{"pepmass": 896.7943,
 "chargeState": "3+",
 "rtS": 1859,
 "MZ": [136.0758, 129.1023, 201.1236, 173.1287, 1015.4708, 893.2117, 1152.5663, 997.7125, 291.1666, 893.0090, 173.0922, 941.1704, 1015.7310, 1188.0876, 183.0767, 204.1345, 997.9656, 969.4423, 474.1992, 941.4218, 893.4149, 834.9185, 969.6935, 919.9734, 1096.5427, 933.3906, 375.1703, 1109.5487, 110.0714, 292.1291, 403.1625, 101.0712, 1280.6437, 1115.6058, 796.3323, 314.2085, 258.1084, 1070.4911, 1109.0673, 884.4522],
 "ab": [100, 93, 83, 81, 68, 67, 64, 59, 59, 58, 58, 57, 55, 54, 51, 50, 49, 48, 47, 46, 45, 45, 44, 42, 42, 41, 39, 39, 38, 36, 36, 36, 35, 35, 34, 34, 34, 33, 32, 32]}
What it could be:
- TVIASSYQAVSGSGQHGIAELETQVR, 90%
PTMs: none
Formula: C114H186N34O41
Precursor error: +3.6 ppm
Matched intensity: 32%
Cleavages seen: 7 of 25
Source protein: Aspartate-semialdehyde dehydrogenase (asd, B2URK5)
Location: 151-176
Taxon: Akkermansia muciniphila
Residues the ladder does not order: T1-V2, S5-Q8, S11-H16, G17-R26
Identified fragments:
  101.07 Imm-Q
  110.07 Imm-H
  136.08 Imm-Y
  173.13 a2
  201.12 b2
  314.21 b3
  834.92 y16++
  884.45 y17++
  919.97 y18++
  1115.61 y10
  1152.57 y22++
  1188.09 y23++

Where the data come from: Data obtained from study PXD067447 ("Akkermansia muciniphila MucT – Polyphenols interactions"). The biological material was derived from Akkermansia muciniphila ATCC BAA-835. Sample details: strain: MucT (ATCC BAA-835); material: cells; medium: basal medium; treatment: vehicle control; time: 21 h. Digestion was done with trypsin. The mass spectrometer used was Orbitrap Exploris 480, with HCD as the fragmentation method.